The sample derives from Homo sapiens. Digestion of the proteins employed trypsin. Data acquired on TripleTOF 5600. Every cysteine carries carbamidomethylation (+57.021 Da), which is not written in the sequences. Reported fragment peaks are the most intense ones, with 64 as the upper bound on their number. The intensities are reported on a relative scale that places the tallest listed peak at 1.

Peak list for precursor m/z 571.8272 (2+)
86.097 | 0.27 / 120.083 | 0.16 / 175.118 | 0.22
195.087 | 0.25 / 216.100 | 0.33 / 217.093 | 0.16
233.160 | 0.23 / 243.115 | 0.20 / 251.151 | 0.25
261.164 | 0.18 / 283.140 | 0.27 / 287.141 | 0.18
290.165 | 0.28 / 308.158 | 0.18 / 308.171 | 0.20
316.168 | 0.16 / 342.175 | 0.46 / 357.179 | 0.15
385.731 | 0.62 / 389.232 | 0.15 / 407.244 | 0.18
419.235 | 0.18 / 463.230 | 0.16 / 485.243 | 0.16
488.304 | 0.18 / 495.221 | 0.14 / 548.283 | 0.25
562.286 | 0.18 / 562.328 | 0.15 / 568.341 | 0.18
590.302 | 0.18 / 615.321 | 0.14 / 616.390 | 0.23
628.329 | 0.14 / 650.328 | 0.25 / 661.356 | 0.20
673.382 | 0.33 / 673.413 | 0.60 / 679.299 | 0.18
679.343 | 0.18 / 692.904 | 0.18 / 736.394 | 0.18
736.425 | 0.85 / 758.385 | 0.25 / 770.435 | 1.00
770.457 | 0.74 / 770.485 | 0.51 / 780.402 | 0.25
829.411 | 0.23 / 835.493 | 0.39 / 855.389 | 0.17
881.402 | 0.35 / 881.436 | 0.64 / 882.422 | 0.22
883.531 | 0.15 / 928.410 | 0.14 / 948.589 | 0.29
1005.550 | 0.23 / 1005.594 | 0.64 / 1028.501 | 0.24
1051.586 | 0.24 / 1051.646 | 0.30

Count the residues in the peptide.
It contains 10 residues.

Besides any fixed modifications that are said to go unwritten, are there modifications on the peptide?
No, none to report.

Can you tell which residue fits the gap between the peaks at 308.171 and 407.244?
They sit 99.073 apart, and that matches valine (V) (residue mass 99.068).

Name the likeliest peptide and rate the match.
{"HGLVPFAFVR": "confident"}

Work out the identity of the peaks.
736.425 = y6, 1005.594 = y9, 835.493 = y7, 948.589 = y8, 290.165 = b3-18, 86.097 = imm L/I, 195.087 = b2, 175.118 = y1, 308.171 = b3, 407.244 = b4, 316.168 = PFA internal, 120.083 = imm F, 389.232 = b4-18